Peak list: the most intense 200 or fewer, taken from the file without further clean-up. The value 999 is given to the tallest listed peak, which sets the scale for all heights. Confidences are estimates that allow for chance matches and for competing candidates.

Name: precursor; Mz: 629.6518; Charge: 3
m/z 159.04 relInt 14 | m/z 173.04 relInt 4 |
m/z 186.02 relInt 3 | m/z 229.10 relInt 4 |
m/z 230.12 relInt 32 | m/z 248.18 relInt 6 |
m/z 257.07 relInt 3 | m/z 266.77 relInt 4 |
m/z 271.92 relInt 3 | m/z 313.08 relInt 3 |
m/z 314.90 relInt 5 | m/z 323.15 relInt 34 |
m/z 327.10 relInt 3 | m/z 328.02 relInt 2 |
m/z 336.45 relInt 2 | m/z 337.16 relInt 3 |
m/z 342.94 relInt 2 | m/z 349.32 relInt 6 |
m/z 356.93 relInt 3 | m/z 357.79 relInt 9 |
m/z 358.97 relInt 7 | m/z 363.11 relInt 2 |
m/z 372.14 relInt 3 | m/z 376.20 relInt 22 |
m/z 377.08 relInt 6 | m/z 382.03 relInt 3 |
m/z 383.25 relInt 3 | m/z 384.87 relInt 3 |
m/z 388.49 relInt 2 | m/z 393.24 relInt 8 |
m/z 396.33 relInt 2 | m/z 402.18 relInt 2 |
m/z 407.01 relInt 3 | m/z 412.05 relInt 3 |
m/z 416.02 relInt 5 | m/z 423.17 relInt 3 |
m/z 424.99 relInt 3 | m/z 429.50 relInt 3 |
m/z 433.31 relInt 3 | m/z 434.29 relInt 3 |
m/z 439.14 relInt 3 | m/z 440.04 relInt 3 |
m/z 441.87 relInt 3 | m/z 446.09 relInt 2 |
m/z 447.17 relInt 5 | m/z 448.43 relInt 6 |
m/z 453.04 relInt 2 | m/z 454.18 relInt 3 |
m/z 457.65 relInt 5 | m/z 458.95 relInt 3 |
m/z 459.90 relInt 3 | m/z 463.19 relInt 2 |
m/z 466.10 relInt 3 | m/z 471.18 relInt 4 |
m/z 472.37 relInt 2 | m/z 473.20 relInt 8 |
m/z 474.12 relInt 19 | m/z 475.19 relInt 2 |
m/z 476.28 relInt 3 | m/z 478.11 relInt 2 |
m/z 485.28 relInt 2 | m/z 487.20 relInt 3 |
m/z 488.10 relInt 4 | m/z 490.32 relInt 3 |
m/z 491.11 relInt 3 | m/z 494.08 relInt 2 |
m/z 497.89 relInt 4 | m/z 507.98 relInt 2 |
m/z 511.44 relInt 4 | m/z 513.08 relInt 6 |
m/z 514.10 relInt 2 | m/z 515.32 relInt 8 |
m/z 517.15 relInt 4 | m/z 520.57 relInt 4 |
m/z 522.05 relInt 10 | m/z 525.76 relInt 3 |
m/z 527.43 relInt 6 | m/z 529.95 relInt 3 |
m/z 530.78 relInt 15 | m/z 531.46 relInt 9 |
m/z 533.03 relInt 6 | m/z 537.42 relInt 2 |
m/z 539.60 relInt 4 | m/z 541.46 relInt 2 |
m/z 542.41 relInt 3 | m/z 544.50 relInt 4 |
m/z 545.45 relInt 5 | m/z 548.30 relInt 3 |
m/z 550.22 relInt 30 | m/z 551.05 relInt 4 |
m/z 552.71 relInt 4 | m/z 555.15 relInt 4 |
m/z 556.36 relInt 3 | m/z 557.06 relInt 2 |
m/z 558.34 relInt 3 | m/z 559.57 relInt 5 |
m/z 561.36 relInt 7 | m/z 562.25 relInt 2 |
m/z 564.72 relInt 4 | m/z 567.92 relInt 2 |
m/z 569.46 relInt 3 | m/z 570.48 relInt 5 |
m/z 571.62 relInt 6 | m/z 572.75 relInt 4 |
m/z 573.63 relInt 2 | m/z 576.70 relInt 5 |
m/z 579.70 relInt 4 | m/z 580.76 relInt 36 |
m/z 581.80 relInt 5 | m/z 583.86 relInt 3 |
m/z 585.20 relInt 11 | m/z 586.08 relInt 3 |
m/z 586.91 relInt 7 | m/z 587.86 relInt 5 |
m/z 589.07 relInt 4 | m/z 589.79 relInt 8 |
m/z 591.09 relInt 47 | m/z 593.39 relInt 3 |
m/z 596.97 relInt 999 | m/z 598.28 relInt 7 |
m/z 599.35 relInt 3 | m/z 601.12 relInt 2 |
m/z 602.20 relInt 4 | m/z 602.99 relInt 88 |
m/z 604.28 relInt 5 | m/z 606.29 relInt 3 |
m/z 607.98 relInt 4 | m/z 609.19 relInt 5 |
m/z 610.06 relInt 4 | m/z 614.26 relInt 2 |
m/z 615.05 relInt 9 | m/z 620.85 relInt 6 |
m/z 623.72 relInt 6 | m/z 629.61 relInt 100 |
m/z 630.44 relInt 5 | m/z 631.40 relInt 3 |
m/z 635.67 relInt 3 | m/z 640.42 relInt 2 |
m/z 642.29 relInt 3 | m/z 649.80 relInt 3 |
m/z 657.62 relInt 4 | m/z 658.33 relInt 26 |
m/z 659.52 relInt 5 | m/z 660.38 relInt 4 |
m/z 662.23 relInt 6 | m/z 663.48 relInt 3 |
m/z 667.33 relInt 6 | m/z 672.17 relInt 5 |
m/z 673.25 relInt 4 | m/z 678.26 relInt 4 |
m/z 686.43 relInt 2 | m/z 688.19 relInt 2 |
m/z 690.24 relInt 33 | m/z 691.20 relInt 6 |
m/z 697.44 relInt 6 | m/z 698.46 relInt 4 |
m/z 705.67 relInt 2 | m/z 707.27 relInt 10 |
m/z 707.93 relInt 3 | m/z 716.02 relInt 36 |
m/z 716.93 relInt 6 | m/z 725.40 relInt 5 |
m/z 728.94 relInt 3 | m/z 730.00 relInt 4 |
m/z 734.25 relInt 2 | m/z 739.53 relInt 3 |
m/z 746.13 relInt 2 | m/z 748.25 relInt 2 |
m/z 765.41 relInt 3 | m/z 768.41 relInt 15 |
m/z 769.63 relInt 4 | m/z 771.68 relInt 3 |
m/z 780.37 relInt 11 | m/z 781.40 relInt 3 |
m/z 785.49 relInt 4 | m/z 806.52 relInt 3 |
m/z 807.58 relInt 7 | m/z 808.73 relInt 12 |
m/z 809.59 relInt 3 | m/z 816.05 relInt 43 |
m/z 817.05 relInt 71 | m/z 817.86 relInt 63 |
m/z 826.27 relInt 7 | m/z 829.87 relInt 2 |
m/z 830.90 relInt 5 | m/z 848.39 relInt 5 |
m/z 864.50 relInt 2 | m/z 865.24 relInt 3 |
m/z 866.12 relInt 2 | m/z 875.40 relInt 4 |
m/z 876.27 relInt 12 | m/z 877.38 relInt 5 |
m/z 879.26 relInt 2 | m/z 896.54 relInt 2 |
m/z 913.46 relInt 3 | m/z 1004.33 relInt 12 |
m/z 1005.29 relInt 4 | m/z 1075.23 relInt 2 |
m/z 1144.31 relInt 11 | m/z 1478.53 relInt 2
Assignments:
  376.20 y1 +K[TMT6plex]
  323.15 y3(2+) +LR
  690.24 b4
  550.22 y7-98(2+)
  658.33 y9-98(2+)
  716.02 y10-98(2+)
  596.97 precursor-98(3+)
  377.08 y1 13C
  691.20 b4 13C
Peptide call: [TMT6plex]-EDSEWQAS[Phospho]LRK[TMT6plex]
P(correct): 99%
Molecular formula: C73[13C]8H130N19[15N]2O28P
Calculated mass: 1885.9341 Da
Share of listed intensity explained: 48%
Backbone bonds with an ion: 3 of 10
Protein's organism: Homo sapiens
Neutral mass: 1885.934 Da
Residues the ladder does not order: E1-E4, W5-S8, L9-R10

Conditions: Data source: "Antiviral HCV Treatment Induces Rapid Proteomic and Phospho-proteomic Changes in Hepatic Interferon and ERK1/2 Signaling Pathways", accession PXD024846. The origin of the sample is Homo sapiens. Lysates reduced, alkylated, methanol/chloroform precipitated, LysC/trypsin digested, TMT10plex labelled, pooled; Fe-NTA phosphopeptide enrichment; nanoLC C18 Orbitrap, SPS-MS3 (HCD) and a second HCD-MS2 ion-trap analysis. Spectrometer: Orbitrap Fusion. Fragments were measured at unit resolution, so match them within 0.5 m/z.